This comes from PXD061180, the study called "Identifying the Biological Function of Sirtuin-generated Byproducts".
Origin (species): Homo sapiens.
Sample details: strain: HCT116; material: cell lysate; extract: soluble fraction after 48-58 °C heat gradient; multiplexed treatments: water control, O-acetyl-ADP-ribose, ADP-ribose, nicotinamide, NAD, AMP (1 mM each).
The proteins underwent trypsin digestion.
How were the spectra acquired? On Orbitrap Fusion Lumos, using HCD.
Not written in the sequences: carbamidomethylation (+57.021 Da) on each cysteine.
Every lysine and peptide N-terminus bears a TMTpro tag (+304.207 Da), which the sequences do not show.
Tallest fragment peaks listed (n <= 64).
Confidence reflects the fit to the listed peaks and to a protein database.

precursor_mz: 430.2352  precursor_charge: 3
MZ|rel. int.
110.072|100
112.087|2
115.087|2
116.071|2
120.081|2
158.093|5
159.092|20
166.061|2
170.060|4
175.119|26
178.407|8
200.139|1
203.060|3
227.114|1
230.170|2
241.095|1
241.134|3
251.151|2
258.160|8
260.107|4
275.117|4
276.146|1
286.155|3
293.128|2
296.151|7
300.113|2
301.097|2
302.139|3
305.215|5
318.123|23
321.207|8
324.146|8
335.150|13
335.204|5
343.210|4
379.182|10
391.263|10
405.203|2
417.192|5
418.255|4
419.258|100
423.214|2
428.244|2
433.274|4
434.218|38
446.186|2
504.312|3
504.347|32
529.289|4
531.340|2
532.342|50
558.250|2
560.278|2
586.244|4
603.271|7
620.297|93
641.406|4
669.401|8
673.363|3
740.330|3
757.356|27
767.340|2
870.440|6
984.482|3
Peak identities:
419.258  b1
110.072  imm. H
620.297  y4
532.342  b2
434.218  y3
504.347  a2
757.356  y5
175.119  y1
318.123  y2-NH3
159.092  imm. W
335.150  y2
391.263  a1
379.182  y5^2+
324.146  int(HW)
258.160  int(WV-CO)
669.401  b3
603.271  y4-NH3
296.151  int(HW-CO)
870.440  y6
158.093  y1-NH3
335.204  b3^2+
305.215  cleaved tag
417.192  y3-NH3
641.406  a3
260.107  int(VC)
286.155  int(WV)
302.139  y4-NH3^2+
740.330  y5-NH3
112.087  imm. R-NH3
251.151  int(IH)
428.244  b4^2+
446.186  int(WVC)
423.214  int(HWV)
Ranked matches:
- NIHWVCR: 0.99
Mods: only the fixed ones
Molecular formula: C51[13C]7H90N16[15N]2O13S
Error: +0.5 ppm
Share of listed intensity explained: 88%
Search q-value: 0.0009
Protein match: Lysine-specific demethylase 3B (KDM3B, Q7LBC6)
Location: 1040-1046
Organism: Homo sapiens
Termini: one end was not made by the enzyme